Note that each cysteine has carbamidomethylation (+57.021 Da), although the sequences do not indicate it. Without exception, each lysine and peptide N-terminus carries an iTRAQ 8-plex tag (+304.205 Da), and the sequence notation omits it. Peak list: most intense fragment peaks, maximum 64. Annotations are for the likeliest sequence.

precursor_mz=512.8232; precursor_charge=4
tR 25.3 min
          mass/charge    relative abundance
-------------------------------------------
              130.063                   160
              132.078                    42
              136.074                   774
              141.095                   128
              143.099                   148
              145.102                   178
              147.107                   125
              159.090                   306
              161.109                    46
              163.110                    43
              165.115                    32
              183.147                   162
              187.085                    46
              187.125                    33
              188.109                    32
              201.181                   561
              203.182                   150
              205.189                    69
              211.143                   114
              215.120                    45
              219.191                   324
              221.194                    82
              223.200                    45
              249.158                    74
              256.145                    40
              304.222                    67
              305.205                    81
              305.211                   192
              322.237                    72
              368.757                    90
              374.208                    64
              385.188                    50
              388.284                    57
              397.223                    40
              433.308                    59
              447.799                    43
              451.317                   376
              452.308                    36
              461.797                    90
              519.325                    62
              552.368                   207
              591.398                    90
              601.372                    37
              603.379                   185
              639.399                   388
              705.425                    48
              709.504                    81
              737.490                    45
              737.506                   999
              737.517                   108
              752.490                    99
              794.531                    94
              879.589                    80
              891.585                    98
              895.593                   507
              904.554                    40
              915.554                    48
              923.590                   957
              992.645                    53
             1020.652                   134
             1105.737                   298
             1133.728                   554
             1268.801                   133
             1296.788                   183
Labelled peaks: 136.074 [immonium Y], 159.090 [immonium W], 211.143 [int PL], 305.211 [whole tag], 374.208 [int PLY], 397.223 [int WPL], 433.308 [y1-H2O+], 451.317 [y1+], 552.368 [y2+], 639.399 [y3+], 709.504 [a1+], 737.517 [b1+], 752.490 [y4+], 895.593 [a2+], 915.554 [y5+], 923.590 [b2+], 992.645 [a3+], 1020.652 [b3+], 1105.737 [a4+], 1133.728 [b4+], 1268.801 [a5+], 1296.788 [b5+]
Assignment: KWPLYLSTK
ID confidence: 0.99
Other contenders: none in contention
Elemental formula: C77[13C]21H158N21[15N]3O22 | Monoisotopic mass: 2047.2598 Da | Matched intensity: 54% | Backbone bonds with an ion: 8 of 8 | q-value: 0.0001 | Neutral mass: 2047.264 Da | Order taken from the database: none

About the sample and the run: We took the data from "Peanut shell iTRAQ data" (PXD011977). The sample was prepared from Arachis hypogaea. For digestion, trypsin was used. Which instrument? TripleTOF 5600.